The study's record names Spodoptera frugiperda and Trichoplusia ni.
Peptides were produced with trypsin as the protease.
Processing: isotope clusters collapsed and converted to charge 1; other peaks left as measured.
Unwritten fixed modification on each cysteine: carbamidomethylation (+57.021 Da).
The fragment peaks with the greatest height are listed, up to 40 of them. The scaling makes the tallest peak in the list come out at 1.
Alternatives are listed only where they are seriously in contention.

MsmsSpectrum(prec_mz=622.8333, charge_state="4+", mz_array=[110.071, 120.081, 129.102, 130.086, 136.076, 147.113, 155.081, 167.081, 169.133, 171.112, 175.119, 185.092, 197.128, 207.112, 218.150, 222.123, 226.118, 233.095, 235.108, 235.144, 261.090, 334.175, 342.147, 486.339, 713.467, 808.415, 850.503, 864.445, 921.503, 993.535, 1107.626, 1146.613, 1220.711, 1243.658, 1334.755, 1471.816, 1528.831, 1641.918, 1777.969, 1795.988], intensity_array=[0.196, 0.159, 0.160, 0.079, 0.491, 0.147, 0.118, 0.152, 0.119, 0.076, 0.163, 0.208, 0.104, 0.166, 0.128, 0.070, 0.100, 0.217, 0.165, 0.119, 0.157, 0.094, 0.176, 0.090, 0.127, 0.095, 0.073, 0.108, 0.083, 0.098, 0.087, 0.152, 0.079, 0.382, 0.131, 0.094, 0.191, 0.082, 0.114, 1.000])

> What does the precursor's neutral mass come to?
The value is 2487.304 Da, the product of (m/z − 1.00728) and 4.

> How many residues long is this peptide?
The peptide is 22 residues long.

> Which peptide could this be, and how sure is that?
EMVAYVPGIGHNLQEHNIVLVR
Confidence in the match: 99%

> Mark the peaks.
110.07 H immonium | 136.08 Y immonium | 155.08 PG internal | 169.13 VP-CO internal | 171.11 VA internal | 175.12 y1 | 197.13 VP internal | 207.11 AY-CO internal | 233.10 a2 | 235.11 AY internal | 261.09 b2 | 334.18 VAY internal | 342.15 b3-H2O | 486.34 y4 | 713.47 y6 | 1107.63 y9 | 1220.71 y10 | 1334.76 y11 | 1471.82 y12 | 1528.83 y13 | 1641.92 y14 | 1777.97 y16-H2O | 1795.99 y16